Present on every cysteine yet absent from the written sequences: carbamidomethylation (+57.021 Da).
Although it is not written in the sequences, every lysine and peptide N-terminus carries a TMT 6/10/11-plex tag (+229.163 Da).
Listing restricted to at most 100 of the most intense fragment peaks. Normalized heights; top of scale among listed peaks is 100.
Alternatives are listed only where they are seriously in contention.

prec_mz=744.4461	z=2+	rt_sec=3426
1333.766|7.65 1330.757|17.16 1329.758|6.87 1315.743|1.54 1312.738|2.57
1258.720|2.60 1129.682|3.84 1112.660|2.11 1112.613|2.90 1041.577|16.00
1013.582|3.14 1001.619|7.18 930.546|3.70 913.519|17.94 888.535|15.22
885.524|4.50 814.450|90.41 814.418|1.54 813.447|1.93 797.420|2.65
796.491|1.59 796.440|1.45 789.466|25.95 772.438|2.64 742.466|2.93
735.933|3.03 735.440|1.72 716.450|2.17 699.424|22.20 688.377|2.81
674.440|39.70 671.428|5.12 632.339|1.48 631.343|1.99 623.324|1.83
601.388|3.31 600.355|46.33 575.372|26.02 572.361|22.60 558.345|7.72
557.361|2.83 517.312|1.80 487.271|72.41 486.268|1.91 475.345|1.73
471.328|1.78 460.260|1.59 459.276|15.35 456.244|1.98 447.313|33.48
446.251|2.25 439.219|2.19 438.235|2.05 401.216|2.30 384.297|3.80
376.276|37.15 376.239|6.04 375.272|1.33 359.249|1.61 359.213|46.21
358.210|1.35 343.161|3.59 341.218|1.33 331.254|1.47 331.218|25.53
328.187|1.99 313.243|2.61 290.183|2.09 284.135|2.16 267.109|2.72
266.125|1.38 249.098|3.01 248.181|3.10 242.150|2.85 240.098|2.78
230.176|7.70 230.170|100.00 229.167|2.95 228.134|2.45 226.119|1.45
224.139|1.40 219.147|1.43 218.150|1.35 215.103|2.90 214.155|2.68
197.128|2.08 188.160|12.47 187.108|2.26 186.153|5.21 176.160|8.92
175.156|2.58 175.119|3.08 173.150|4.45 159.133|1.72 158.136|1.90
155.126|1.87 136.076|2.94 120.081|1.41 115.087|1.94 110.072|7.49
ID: EQLVDVQAK - 99%
PTMs: only the fixed ones; Formula: C60[13C]8H116N14[15N]2O20; Error: +1.0 ppm; Matched intensity: 79%; Cleavages seen: 8 of 8; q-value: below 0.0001; Protein: Hexokinase HKDC1 (HKDC1, Q2TB90); Residues: 482-490; Protein's organism: Homo sapiens; Neutral mass: 1486.878 Da; Residues the ladder does not order: none
Fragment annotation:
  230.17 tag ion
  814.45 b5
  487.27 b2
  600.36 b3
  359.21 b1
  674.44 y4
  376.28 y1
  447.31 y2
  575.37 y3
  789.47 y5
  331.22 a1
  572.36 a3
  699.42 b4
  913.52 b6
  1041.58 b7
  459.28 a2
  888.54 y6
  558.35 y3-17
  1001.62 y7
  671.43 a4
  885.52 a6
  1129.68 y8
  343.16 DVQ internal
  1013.58 a7
  735.93 parent-17(2+)
  215.10 VD internal
  1112.61 b8
  242.15 QL internal
  557.36 y3-18
  214.16 QL-28 internal
  797.42 b5-17
  772.44 y5-17
  228.13 VQ internal
  187.11 VD-28 internal
  1112.66 y8-17
  328.19 LVD internal
  456.24 QLVD internal
  735.44 parent-18(2+)
  359.25 y1-17
  796.44 b5-18
  341.22 QLV internal

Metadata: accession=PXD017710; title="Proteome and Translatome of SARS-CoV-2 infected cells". This one is from Homo sapiens. Sample conditions: run type: fraction series; material: cells; fraction: 3. Cleavage enzyme: trypsin. Spectra were recorded on Q Exactive HF using HCD fragmentation.